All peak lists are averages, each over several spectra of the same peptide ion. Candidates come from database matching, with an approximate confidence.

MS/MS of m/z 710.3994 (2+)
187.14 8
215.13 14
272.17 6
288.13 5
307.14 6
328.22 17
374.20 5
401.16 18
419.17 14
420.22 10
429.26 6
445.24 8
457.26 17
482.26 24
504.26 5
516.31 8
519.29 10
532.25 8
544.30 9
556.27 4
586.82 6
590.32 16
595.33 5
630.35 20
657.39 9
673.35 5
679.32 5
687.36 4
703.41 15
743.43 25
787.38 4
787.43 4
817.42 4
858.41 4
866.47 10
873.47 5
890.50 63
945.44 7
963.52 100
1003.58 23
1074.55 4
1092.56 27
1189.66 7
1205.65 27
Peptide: TILEPYLAVLC[+57.0215]K
Chance of being right: 0.99
Chemical formula: C66H110N14O18S
Theoretical neutral mass: 1418.7843 Da
Share of listed intensity explained: 57%
Cleavages seen: 9 of 11
Stretches of unproven order: T1-I2, C11-K12
Peak annotations:
187.14 → a2
215.13 → b2
307.14 → y2
328.22 → b3
374.20 → int PYL
420.22 → y3
429.26 → a4
445.24 → int PYLA
457.26 → b4
482.26 → y8^2+
519.29 → y4
544.30 → int PYLAV
590.32 → y5
657.39 → int PYLAVL
703.41 → y6
866.47 → y7
963.52 → y8
1074.55 → y9-H2O
1092.56 → y9
1205.65 → y10

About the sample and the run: This sample is of Zea mays origin. Fragmentation method: CID.